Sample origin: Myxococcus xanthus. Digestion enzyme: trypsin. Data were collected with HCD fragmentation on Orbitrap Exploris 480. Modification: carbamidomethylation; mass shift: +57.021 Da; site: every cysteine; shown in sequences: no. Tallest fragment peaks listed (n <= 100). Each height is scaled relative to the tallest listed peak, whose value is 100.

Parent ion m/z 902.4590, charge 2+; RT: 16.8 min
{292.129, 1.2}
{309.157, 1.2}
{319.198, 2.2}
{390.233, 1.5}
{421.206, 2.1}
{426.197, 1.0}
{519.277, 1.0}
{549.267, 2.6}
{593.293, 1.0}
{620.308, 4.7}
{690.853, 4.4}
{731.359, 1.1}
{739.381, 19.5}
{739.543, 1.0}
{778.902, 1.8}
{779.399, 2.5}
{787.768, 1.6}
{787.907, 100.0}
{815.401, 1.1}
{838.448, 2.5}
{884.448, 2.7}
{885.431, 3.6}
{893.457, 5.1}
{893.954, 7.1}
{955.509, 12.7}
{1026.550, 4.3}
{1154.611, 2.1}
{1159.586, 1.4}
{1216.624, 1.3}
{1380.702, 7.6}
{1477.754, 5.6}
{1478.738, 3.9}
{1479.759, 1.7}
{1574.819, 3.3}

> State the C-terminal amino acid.
K, lysine.

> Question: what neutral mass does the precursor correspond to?
Neutral mass: 1802.903 Da; formula: (m/z − 1.00728) × 2.

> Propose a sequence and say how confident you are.
QTPPPEQAPPLEEATAK
P(correct): 99%

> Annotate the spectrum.
309.157 b3-H2O; 319.198 y3; 390.233 y4; 421.206 int PPPE; 426.197 int PEQA; 519.277 y5; 549.267 int PPPEQ; 620.308 int PPPEQA; 690.853 y13++; 739.381 y14++; 778.902 y15-H2O++; 779.399 y15-NH3++; 787.907 y15++; 893.457 precursor-H2O++; 893.954 precursor-NH3++; 955.509 y9; 1026.550 y10; 1154.611 y11; 1380.702 y13; 1477.754 y14; 1574.819 y15

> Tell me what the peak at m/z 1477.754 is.
The peak at m/z 1477.754 is the ion y14, which here means the last 14 residues (PPEQAPPLEEATAK), charge 1+.